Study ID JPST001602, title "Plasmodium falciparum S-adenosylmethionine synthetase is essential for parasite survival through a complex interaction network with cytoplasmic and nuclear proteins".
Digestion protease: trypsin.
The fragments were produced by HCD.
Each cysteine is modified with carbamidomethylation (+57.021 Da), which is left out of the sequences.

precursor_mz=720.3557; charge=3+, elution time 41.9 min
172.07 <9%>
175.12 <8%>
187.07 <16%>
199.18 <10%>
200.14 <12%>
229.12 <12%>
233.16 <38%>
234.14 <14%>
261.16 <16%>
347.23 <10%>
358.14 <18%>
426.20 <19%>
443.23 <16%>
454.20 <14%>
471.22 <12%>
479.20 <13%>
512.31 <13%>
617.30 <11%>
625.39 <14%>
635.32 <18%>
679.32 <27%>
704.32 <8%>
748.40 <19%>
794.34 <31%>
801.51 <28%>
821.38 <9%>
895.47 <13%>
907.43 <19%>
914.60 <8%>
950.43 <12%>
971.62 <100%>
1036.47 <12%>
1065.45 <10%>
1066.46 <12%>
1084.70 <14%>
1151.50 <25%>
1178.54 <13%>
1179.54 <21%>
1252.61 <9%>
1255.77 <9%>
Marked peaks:
y1 +R: 175.12
y4 +CGS: 479.20
y6 +SL: 679.32
y7 +D: 794.34
y8 +I: 907.43
y9 +E: 1036.47
y10 +D: 1151.50
b6: 635.32
b7 +I: 748.40
b8 +F: 895.47
b11 +IDE: 1252.61
b6-H2O: 617.30
Top candidate: EHSPAIIFIDEIDSLCGSR
Assignment confidence: very high
Mods: only the fixed ones; Elemental formula: C93H147N25O32S; Calculated mass: 2158.0365 Da; Mass error: +4.1 ppm; Bond coverage: 10 of 18; Measured neutral mass: 2158.045 Da; Stretches of unproven order: E1-I6, S14-L15, C16-S18